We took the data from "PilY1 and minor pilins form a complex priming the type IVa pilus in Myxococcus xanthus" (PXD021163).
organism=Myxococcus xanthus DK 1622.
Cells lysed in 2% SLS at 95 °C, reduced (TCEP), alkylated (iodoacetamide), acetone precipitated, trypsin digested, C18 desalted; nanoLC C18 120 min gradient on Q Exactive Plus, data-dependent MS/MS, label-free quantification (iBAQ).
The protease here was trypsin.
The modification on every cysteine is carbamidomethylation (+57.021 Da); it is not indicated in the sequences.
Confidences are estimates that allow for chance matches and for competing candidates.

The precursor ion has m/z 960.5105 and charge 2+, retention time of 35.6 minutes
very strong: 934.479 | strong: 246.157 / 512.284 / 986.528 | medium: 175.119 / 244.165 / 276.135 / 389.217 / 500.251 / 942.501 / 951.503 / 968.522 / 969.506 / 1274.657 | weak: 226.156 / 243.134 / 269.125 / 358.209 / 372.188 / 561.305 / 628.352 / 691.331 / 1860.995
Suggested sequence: QFLEKPKDPPPMPGNPK, high
Modified residues: none | Molecular formula: C88H138N22O24S | Calculated monoisotopic mass: 1918.9975 Da | Taxon: Myxococcus xanthus | Precursor neutral mass: 1919.006 Da | Residues the ladder does not order: Q1-F2, E4-K5, P6-D8, P9-M12, P13-G14, P16-K17
Matched peaks: 934.479 [y9], 512.284 [y5], 986.528 [b8], 969.506 [b8-NH3], 244.165 [y2], 1274.657 [y12], 951.503 [prec-H2O^2], 968.522 [b8-H2O], 276.135 [b2], 389.217 [b3], 500.251 [b4-H2O], 226.156 [y2-H2O], 628.352 [b5-H2O], 358.209 [y3], 372.188 [b3-NH3], 269.125 [internal PGN], 243.134 [internal LE]